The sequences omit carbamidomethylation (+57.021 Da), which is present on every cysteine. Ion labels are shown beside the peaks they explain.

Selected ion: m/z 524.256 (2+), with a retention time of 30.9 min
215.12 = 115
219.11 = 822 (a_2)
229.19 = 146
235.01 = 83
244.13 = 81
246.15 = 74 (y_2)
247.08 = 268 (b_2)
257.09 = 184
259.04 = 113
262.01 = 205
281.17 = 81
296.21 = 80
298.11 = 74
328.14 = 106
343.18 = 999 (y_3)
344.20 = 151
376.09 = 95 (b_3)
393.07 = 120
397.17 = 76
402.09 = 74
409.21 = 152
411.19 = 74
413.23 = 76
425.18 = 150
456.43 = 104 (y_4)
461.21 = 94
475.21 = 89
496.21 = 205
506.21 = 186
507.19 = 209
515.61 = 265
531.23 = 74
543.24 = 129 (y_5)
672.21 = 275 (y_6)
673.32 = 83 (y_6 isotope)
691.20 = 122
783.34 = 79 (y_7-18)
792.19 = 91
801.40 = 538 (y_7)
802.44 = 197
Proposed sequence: DMEESIPVK (0.99)
PTMs: none
Elemental formula: C44H74N10O17S
Matched intensity: 49%
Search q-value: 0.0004
Source protein: Uncharacterized protein (zpbO, S5DW22)
Observed mass: 1046.497 Da

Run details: The sample was prepared from Bacillus subtilis subsp. subtilis NCIB 3610 = ATCC 6051 = DSM 10. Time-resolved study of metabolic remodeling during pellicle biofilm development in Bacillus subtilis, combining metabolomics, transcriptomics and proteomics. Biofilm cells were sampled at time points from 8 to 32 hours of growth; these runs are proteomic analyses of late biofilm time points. Experimental condition: strain: NCIB 3610; material: pellicle biofilm cells; time: 32 h. Proteins were proteolysed with trypsin. Spectra were acquired by HCD fragmentation. Fragment m/z values are accurate only to about 0.5.